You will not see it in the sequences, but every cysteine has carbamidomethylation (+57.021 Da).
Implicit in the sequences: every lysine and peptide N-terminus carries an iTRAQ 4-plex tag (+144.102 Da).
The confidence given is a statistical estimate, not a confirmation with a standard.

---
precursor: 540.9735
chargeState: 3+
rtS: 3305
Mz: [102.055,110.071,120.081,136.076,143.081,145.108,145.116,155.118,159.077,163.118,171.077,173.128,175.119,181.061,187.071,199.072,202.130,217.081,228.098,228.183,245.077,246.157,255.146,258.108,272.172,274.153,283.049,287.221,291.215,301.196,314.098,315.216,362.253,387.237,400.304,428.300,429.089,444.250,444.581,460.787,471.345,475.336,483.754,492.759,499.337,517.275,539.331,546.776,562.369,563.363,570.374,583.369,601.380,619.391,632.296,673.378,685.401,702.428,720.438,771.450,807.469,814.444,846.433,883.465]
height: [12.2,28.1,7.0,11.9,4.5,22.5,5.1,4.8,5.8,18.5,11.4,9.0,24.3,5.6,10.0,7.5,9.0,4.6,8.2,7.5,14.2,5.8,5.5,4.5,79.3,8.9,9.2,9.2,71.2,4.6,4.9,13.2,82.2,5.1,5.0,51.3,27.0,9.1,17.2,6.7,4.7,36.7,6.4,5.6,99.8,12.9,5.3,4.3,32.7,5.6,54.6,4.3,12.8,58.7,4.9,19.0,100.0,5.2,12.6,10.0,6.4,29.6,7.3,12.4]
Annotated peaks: y1 +K at 291.215, y2 +A at 362.253, y3 +I at 475.336, y4 +S at 562.369, y5 +G at 619.391, y6 +T at 720.438, y7 +S at 807.469, b1 +G at 202.130, b2 +I at 315.216, b3 +L at 428.300, b4 +A at 499.337, b5 +A at 570.374, b6 +D at 685.401, b7 +E at 814.444, y5-H2O at 601.380, y5-H2O++ at 301.196, y6-H2O at 702.428, b8-H2O at 883.465, a2 at 287.221, a3 at 400.304, a4 at 471.345, int. AA at 143.081, int. TG at 159.077, int. AD at 187.071, int. ES-H2O at 199.072, int. ES at 217.081, int. DE at 245.077, int. AAD at 258.108, Imm-E at 102.055, intact tag at 145.108, y4 isotope at 563.363
Sequence: GILAADESTGSIAK, probability 0.99
Elemental formula: C64[13C]6H121N17[15N]2O24
Matched intensity: 67%
Bond coverage: 13 of 13
Source protein: Fructose-bisphosphate aldolase A (ALDOA, P04075)
Location: 29-42
Organism: Homo sapiens
Precursor neutral mass: 1619.899 Da
Residues whose order the peaks leave open: none

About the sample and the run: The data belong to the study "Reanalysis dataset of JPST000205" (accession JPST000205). Source species: Homo sapiens. Recorded for this sample: strain: HCT116; material: cells; health: colorectal cancer; itraq mix: metastatic clone (116, 117) vs non-metastatic parent clone (114, 115). The peptides come from proteins digested with trypsin. Which instrument? LTQ Orbitrap Velos.